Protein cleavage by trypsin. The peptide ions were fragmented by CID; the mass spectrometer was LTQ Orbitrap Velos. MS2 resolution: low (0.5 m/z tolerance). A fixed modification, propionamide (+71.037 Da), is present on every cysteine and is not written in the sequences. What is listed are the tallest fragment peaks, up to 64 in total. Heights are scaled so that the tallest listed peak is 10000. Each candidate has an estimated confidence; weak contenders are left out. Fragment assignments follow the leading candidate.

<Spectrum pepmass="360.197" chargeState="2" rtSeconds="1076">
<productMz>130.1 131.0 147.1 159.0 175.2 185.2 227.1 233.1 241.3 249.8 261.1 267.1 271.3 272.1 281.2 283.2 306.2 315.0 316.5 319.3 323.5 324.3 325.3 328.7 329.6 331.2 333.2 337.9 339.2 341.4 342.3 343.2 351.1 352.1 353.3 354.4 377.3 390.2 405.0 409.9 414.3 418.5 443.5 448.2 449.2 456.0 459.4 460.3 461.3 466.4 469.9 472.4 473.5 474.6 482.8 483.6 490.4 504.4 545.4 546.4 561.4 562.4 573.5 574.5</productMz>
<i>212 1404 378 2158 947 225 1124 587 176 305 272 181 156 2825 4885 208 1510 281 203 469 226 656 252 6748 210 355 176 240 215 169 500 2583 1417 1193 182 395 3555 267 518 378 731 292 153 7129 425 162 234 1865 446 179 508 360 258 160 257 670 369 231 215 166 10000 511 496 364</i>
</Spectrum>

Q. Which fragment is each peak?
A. 131.0 [a2]; 159.0 [b2]; 175.2 [y1]; 272.1 [b3]; 281.2 [y5^2]; 306.2 [y2]; 343.2 [b4]; 351.1 [p-18^2]; 377.3 [y3]; 414.3 [b5]; 448.2 [y4]; 449.2 [y4 isotope]; 545.4 [b6]; 561.4 [y5]; 562.4 [y5 isotope]

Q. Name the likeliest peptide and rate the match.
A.
  SALAAMR (near certain, 99%)

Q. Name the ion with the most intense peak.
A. The signal at m/z 561.4 is annotated y5: the last 5 residues (LAAMR), charge 1+.

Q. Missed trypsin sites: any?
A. Zero missed sites.